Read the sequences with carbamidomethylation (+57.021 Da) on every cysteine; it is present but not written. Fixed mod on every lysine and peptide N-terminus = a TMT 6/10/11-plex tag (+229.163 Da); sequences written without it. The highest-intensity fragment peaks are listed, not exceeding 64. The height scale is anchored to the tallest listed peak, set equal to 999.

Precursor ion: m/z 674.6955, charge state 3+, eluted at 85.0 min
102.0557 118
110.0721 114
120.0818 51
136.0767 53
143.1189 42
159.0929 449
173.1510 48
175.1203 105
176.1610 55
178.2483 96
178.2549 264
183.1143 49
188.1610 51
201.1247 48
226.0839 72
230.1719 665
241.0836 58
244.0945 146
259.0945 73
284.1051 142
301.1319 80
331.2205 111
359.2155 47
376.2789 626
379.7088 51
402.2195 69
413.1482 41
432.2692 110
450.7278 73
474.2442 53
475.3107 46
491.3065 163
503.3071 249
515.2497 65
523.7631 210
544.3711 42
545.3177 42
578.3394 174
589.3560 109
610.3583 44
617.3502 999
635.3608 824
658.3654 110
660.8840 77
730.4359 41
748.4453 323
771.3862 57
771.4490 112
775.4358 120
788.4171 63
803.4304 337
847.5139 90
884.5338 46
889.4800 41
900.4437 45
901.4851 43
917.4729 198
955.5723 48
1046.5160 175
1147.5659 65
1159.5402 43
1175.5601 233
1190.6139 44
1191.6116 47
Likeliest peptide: TTANWNEEVLGSDK (confident)
Elemental formula: C82[13C]8H142N20[15N]2O30; Error: +8.7 ppm; Explained intensity: 73%; Protein: Thioredoxin (Dhaf_3584, B8FQR4); Species: Desulfitobacterium hafniense; Measured neutral mass: 2021.065 Da; Cleavage: one end was not made by the enzyme
Labelled peaks:
376.2789,y_1 +K
491.3065,y_2 +D
578.3394,y_3 +S
635.3608,y_4 +G
748.4453,y_5 +L
847.5139,y_6 +V
331.2205,b_1 +T
432.2692,b_2 +T
503.3071,b_3 +A
617.3502,b_4 +N
803.4304,b_5 +W
917.4729,b_6 +N
1046.5160,b_7 +E
1175.5601,b_8 +E
730.4359,y_5-H2O
900.4437,b_6-NH3
475.3107,a_3
589.3560,a_4
775.4358,a_5
889.4800,a_6
1147.5659,a_8
226.0839,int NE-H2O
241.0836,int EE-H2O
244.0945,int NE
259.0945,int EE
301.1319,int NW
102.0557,immonium E
159.0929,immonium W
230.1719,intact tag

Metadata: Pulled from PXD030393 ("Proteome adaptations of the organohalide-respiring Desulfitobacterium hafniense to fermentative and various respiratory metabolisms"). Taxon: Desulfitobacterium hafniense DCB-2. Recorded for this sample: strain: DCB-2; material: cells; extract: OFF-Gel peptide fraction; fraction: 01. The digestion used trypsin. Fragmentation: HCD; instrument: Orbitrap Fusion Lumos.